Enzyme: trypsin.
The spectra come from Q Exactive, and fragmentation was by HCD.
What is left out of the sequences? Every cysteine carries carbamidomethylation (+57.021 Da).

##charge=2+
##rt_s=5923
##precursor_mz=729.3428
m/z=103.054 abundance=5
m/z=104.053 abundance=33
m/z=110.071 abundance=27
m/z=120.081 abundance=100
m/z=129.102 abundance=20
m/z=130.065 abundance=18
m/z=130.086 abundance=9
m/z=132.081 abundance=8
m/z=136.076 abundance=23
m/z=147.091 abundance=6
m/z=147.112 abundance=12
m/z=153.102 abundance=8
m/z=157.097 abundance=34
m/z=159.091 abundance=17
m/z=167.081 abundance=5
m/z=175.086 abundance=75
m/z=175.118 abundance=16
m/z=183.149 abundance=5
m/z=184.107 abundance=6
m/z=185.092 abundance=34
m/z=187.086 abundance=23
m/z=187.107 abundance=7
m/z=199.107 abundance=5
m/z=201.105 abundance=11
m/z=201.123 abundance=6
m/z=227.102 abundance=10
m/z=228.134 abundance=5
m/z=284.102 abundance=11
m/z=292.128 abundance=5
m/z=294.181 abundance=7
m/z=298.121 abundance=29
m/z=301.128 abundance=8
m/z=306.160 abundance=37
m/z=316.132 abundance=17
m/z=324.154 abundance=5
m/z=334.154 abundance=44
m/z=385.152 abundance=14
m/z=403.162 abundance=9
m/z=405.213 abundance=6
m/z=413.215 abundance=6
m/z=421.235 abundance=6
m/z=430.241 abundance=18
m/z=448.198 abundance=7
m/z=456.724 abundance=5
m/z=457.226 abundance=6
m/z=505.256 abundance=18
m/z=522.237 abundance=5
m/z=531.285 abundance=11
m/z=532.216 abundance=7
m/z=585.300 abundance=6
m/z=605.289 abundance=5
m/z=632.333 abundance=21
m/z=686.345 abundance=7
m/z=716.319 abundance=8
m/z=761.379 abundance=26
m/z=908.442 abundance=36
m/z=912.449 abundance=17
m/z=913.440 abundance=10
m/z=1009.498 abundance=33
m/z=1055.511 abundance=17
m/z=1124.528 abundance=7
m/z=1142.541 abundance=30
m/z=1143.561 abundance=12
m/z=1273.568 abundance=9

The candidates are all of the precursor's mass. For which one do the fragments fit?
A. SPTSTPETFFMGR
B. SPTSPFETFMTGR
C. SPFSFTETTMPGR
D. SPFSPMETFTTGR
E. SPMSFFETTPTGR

E, that is, SPMSFFETTPTGR. How many b and y ions match? 3 for A, 3 for B, 3 for C, 3 for D and 12 for E.

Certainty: 0.99
Peak annotations: 120.081 imm F, 908.442 y_8, 157.097 a_2, 185.092 b_2, 104.053 imm M, 1142.541 y_10, 298.121 b_3-H2O, 761.379 y_7, 632.333 y_6, 430.241 y_4, 1055.511 y_9, 316.132 b_3, 175.118 y_1, 385.152 b_4-H2O, 531.285 y_5, 1273.568 y_11, 403.162 b_4, 1124.528 y_10-H2O, 532.216 b_5-H2O, 413.215 y_4-NH3, 199.107 TP internal, 167.081 b_2-H2O